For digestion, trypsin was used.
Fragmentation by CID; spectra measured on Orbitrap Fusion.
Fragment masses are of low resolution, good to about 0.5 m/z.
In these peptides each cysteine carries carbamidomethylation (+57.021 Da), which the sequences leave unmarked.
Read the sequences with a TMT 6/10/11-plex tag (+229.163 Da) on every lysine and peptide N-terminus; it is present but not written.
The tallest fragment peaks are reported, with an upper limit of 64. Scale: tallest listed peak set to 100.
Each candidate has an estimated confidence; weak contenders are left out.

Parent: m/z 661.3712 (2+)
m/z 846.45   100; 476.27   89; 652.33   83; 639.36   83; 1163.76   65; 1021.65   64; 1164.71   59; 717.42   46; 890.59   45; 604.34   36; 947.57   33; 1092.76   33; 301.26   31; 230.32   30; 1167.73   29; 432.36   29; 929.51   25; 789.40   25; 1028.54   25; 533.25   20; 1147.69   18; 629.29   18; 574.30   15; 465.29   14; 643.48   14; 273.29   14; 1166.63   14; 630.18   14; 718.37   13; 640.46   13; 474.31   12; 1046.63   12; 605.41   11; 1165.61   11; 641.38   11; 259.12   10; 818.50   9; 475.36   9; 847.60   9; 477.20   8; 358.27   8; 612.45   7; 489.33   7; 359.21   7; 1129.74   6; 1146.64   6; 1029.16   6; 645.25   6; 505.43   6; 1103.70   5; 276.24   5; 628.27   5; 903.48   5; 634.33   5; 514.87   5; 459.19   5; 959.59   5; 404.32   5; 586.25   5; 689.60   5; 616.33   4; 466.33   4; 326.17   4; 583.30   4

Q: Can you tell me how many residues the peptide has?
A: The peptide is 10 residues long.

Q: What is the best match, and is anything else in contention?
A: AMTALETVTR
How sure: 99%
Alternative assignments: n/a

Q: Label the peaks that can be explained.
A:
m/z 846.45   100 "b6"; 476.27   89 "y4"; 652.33   83 "precursor-H2O++"; 639.36   83 "?"; 1163.76   65 "?"; 1021.65   64 "y9"; 1164.71   59 "?"; 717.42   46 "b5"; 890.59   45 "y8"; 604.34   36 "b4"; 947.57   33 "b7"; 1092.76   33 "?"; 301.26   31 "b1"; 230.32   30 "?"; 1167.73   29 "?"; 432.36   29 "b2"; 929.51   25 "b7-H2O"; 789.40   25 "y7"; 1028.54   25 "b8-H2O"; 533.25   20 "b3"; 1147.69   18 "b9"; 629.29   18 "?"; 574.30   15 "?"; 465.29   14 "?"; 643.48   14 "?"; 273.29   14 "a1"; 1166.63   14 "?"; 630.18   14 "?"; 718.37   13 "?"; 640.46   13 "?"; 474.31   12 "?"; 1046.63   12 "b8"; 605.41   11 "?"; 1165.61   11 "?"; 641.38   11 "?"; 259.12   10 "y2-NH3"; 818.50   9 "a6"; 475.36   9 "?"; 847.60   9 "b6 isotope"; 477.20   8 "y4 isotope"; 358.27   8 "y3-NH3"; 612.45   7 "?"; 489.33   7 "?"; 359.21   7 "?"; 1129.74   6 "b9-H2O"; 1146.64   6 "?"; 1029.16   6 "?"; 645.25   6 "?"; 505.43   6 "a3"; 1103.70   5 "?"; 276.24   5 "y2"; 628.27   5 "?"; 903.48   5 "?"; 634.33   5 "?"; 514.87   5 "?"; 459.19   5 "y4-NH3"; 959.59   5 "?"; 404.32   5 "a2"; 586.25   5 "b4-H2O"; 689.60   5 "?"; 616.33   4 "?"; 466.33   4 "?"; 326.17   4 "?"; 583.30   4 "?"

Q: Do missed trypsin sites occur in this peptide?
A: It has none.

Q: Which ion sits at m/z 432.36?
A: That's b2 at m/z 432.36, in other words the first 2 residues (AM), charge 1+.

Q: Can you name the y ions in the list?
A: y2, y4, y7, y8 and y9.